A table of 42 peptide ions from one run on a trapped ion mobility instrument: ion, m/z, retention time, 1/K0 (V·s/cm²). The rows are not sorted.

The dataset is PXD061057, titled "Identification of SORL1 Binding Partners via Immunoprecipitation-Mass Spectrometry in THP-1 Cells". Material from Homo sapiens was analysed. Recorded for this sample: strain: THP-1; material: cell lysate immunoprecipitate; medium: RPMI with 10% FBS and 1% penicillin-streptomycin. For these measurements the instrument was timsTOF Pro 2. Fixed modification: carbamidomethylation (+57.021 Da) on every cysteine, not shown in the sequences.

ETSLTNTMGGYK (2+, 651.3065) RT 29.7 min; 1/K0 = 0.921
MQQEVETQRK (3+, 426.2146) RT 9.7 min; 1/K0 = 0.729
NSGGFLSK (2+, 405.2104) RT 17.4 min; 1/K0 = 0.739
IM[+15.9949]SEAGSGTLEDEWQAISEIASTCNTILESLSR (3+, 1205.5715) RT 70.6 min; 1/K0 = 1.131
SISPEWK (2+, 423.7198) RT 26.1 min; 1/K0 = 0.754
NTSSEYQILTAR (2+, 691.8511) RT 35.4 min; 1/K0 = 0.933
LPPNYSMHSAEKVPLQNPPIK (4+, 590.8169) RT 37.8 min; 1/K0 = 0.920
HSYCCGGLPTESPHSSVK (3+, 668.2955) RT 21.5 min; 1/K0 = 0.909
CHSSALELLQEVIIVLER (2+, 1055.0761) RT 70.5 min; 1/K0 = 1.190
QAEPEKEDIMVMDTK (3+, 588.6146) RT 32.6 min; 1/K0 = 0.846
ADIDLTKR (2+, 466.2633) RT 18.2 min; 1/K0 = 0.796
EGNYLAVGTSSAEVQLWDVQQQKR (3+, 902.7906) RT 53.4 min; 1/K0 = 1.067
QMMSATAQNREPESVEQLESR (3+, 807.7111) RT 34.5 min; 1/K0 = 0.899
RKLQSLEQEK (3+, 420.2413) RT 10.8 min; 1/K0 = 0.752
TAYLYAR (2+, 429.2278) RT 31.5 min; 1/K0 = 0.774
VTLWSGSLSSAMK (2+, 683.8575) RT 50.3 min; 1/K0 = 0.962
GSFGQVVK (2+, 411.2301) RT 20.8 min; 1/K0 = 0.751
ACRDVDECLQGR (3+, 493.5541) RT 18.4 min; 1/K0 = 0.752
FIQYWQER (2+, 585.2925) RT 39.0 min; 1/K0 = 0.893
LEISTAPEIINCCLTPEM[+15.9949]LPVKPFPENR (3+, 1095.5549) RT 63.9 min; 1/K0 = 1.058
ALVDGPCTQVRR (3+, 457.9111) RT 23.2 min; 1/K0 = 0.755
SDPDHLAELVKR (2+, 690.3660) RT 29.2 min; 1/K0 = 0.964
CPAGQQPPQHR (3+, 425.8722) RT 3.0 min; 1/K0 = 0.704
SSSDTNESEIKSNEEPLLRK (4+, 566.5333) RT 26.2 min; 1/K0 = 0.837
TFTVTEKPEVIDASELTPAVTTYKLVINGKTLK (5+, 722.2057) RT 60.8 min; 1/K0 = 0.971
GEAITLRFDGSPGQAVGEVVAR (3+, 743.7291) RT 52.2 min; 1/K0 = 0.901
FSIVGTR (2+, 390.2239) RT 29.4 min; 1/K0 = 0.728
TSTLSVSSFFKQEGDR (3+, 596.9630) RT 46.7 min; 1/K0 = 0.817
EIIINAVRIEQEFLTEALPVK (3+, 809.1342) RT 68.5 min; 1/K0 = 0.952
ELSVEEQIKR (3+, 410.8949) RT 25.7 min; 1/K0 = 0.757
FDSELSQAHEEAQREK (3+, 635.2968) RT 21.7 min; 1/K0 = 0.874
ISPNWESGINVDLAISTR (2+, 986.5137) RT 60.1 min; 1/K0 = 1.130
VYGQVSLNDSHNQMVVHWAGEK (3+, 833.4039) RT 41.5 min; 1/K0 = 1.021
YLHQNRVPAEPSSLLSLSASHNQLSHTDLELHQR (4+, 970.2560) RT 43.3 min; 1/K0 = 1.097
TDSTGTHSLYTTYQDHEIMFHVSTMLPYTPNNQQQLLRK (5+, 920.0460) RT 55.9 min; 1/K0 = 1.016
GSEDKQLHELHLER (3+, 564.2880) RT 23.2 min; 1/K0 = 0.832
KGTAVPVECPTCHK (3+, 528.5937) RT 15.8 min; 1/K0 = 0.810
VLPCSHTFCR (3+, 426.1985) RT 22.5 min; 1/K0 = 0.705
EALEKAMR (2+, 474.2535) RT 0.7 min; 1/K0 = 0.806
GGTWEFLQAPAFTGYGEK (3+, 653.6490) RT 63.8 min; 1/K0 = 0.894
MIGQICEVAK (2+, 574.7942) RT 32.4 min; 1/K0 = 0.878
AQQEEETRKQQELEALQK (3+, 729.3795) RT 21.4 min; 1/K0 = 0.910